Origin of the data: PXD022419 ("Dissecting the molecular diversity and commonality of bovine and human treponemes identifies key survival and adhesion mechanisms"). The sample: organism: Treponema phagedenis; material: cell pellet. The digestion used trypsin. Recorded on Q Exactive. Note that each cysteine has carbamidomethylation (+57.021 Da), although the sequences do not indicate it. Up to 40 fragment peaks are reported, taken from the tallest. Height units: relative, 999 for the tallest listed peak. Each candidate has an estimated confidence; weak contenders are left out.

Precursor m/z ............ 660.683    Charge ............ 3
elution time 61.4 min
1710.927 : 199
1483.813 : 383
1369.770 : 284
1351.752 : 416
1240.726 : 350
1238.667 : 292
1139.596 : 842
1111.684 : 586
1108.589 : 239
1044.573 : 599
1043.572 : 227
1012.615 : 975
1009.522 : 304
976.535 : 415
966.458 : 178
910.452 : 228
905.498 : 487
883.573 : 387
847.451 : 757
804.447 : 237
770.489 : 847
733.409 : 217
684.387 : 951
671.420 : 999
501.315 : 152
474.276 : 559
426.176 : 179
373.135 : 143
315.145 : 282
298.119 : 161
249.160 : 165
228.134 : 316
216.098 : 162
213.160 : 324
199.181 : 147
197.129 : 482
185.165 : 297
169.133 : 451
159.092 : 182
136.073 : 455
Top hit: VSQWQLVYATAMKPVMK (0.90)
PTMs: none
Elemental formula: C91H146N22O23S2
Explained intensity: 23%
Backbone bonds with an ion: 8 of 16
From protein: Aminopeptidase (FUT82_05880, A0A0B7GV72)
Peak assignments:
1710.927 : 199 none
1483.813 : 383 none
1369.770 : 284 none
1351.752 : 416 y12
1240.726 : 350 none
1238.667 : 292 y11
1139.596 : 842 y10
1111.684 : 586 none
1108.589 : 239 none
1044.573 : 599 none
1043.572 : 227 none
1012.615 : 975 none
1009.522 : 304 none
976.535 : 415 y9
966.458 : 178 none
910.452 : 228 none
905.498 : 487 y8
883.573 : 387 none
847.451 : 757 none
804.447 : 237 y7
770.489 : 847 none
733.409 : 217 y6
684.387 : 951 none
671.420 : 999 none
501.315 : 152 none
474.276 : 559 y4
426.176 : 179 none
373.135 : 143 none
315.145 : 282 none
298.119 : 161 none
249.160 : 165 none
228.134 : 316 none
216.098 : 162 none
213.160 : 324 none
199.181 : 147 none
197.129 : 482 none
185.165 : 297 none
169.133 : 451 none
159.092 : 182 immonium W
136.073 : 455 none